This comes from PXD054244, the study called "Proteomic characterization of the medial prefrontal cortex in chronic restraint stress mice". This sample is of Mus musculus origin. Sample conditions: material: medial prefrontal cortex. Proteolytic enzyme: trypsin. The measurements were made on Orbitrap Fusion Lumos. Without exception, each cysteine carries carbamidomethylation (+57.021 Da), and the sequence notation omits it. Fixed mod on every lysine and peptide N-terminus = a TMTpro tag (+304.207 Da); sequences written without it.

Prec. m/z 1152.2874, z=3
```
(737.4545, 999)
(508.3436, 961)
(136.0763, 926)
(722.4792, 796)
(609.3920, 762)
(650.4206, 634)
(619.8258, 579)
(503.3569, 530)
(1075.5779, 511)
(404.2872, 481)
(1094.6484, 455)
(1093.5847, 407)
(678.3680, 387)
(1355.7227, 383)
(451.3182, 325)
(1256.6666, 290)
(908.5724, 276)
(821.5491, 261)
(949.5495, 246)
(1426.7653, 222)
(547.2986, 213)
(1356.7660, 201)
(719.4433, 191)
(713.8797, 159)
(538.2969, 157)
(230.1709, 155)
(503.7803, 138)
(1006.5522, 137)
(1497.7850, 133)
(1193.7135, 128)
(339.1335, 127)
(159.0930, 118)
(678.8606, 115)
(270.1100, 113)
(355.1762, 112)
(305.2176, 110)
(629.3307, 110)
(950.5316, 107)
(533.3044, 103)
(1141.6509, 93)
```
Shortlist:
- VVFSPDGSYVAAGSAEGSLYVWSVLTGK | firm, 99%
PTMs: only the fixed ones
Chemical formula: C147[13C]14H246N32[15N]4O47
Error: +2.5 ppm
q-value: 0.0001
Measured neutral mass: 3453.840 Da
Explained peaks: b4 at 737.4545, y2 at 508.3436, imm. Y at 136.0763, y4 at 722.4792, y3 at 609.3920, b3 at 650.4206, b2 at 503.3569, b8-H2O at 1075.5779, b1 at 404.2872, y7 at 1094.6484, b8 at 1093.5847, b10 at 1355.7227, y1 at 451.3182, b9 at 1256.6666, y6 at 908.5724, y5 at 821.5491, b6 at 949.5495, b11 at 1426.7653, y9 at 1356.7660, b4-H2O at 719.4433, b7 at 1006.5522, b12 at 1497.7850, y8 at 1193.7135, imm. W at 159.0930, internal PDG at 270.1100, tag ion at 305.2176